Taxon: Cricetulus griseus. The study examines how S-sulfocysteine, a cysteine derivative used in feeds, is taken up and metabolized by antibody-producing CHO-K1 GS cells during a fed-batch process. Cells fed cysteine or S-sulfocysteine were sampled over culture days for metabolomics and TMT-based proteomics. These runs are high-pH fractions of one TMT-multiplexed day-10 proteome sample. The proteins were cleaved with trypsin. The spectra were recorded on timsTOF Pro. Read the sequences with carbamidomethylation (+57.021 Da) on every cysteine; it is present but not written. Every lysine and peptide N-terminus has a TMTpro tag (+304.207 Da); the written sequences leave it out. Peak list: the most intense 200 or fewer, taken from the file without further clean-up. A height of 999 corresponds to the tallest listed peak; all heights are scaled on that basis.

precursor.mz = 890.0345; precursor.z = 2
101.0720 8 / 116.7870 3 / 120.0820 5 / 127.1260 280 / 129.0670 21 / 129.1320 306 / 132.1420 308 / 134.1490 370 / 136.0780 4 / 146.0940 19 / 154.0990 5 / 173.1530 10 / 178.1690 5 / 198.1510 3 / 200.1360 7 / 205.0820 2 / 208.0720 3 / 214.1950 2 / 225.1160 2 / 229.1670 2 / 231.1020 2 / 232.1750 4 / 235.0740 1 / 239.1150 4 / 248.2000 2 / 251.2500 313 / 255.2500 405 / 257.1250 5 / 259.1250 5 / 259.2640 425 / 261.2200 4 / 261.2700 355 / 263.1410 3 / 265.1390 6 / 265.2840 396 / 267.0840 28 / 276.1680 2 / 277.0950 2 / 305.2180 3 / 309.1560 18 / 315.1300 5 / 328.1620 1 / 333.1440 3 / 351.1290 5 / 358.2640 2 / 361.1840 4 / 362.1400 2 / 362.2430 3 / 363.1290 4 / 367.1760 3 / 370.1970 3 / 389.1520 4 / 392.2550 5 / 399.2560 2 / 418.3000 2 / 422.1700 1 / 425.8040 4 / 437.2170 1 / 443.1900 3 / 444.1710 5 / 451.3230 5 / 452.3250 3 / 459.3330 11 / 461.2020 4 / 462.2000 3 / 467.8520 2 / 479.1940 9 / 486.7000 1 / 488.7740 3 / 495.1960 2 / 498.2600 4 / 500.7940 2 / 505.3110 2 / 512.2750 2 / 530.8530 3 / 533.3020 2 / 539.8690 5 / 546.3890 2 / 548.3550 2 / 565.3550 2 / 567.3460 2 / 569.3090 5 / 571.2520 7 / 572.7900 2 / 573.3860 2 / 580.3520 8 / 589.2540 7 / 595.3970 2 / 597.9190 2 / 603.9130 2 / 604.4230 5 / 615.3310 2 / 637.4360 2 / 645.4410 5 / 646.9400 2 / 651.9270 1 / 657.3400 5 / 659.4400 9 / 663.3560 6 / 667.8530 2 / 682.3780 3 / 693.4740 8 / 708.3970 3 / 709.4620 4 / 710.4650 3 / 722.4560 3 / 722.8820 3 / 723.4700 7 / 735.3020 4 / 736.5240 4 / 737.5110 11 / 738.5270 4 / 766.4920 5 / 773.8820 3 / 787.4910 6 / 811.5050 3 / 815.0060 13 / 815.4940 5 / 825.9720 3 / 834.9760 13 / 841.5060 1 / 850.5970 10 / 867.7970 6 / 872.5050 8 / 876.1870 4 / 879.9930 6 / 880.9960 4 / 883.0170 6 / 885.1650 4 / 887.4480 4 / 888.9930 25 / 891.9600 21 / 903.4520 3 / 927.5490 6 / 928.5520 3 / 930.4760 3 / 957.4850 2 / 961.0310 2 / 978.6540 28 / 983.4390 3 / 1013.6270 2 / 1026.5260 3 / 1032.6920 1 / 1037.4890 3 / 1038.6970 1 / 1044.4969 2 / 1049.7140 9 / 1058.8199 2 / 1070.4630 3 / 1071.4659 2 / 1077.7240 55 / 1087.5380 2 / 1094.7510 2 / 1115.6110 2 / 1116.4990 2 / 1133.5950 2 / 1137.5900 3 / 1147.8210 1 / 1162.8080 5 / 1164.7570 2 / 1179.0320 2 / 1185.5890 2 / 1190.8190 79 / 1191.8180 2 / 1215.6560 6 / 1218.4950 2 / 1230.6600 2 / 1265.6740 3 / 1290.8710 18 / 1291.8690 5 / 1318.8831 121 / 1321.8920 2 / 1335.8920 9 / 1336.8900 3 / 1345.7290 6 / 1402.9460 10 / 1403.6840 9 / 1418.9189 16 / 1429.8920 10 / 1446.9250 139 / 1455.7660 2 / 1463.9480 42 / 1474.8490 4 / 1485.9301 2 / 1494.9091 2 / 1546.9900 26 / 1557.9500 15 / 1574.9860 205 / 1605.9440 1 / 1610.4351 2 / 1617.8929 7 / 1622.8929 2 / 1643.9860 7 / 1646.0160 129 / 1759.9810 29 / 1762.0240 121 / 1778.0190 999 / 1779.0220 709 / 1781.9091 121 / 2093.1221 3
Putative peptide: KIQVLQQQAD, 0.99
Chemical formula: C66[13C]14H137N17[15N]4O23
Monoisotopic mass: 1778.0547 Da
Mass error: -0.2 ppm
Matched intensity: 32%
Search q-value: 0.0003
Cleavage: one end was not made by the enzyme
Order taken from the database: none
Fragment ions: 101.0720 imm(Q), 127.1260 tag reporter, 129.1320 tag reporter, 132.1420 tag reporter, 134.1490 tag reporter, 205.0820 y2+, 315.1300 y3-H2O+, 333.1440 y3+, 443.1900 y4-H2O+, 444.1710 y4-NH3+, 461.2020 y4+, 571.2520 y5-H2O+, 589.2540 y5+, 737.5110 b1+, 815.0060 b9-NH3++, 850.5970 b2+, 978.6540 b3+, 1077.7240 b4+, 1162.8080 a5+, 1190.8190 b5+, 1191.8180 b5+ iso1, 1290.8710 a6+, 1291.8690 a6+ iso1, 1318.8831 b6+, 1429.8920 b7-NH3+, 1446.9250 b7+, 1546.9900 a8+, 1557.9500 b8-NH3+, 1574.9860 b8+, 1646.0160 b9+